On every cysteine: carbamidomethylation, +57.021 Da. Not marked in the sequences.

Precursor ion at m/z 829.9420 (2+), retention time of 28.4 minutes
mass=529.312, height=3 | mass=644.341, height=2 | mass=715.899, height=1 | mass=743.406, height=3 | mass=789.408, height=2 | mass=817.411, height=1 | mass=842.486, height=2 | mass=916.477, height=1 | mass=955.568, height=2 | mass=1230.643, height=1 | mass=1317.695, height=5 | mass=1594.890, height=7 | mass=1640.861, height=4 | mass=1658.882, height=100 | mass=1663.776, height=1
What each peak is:
y4	529.312
y5	644.341
y12²⁺	715.899
y6	743.406
b7	817.411
y7	842.486
b8	916.477
y8	955.568
y10	1230.643
y11	1317.695
p	1658.882
Likeliest peptide: DLISQM(ox)LVVDPEKR (0.99)
Monoisotopic mass: 1657.8709 Da; Cleavages seen: 8 of 13; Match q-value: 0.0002; Measured neutral mass: 1657.869 Da; Order not shown by the fragments: D1-L2, Q5-M6, P11-R14

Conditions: The material is from Phytophthora nicotianae. The sample: material: zoospore flagella membrane fraction; time: zoospore stage; medium: V8 liquid medium, then 2% water agar for 7 days, zoospores released in water; extract: membrane-enriched (Mem-PER), SDS-PAGE gel band in-gel tryptic digest. The digest was prepared with trypsin. The mass spectrometer used for acquisition was timsTOF Pro.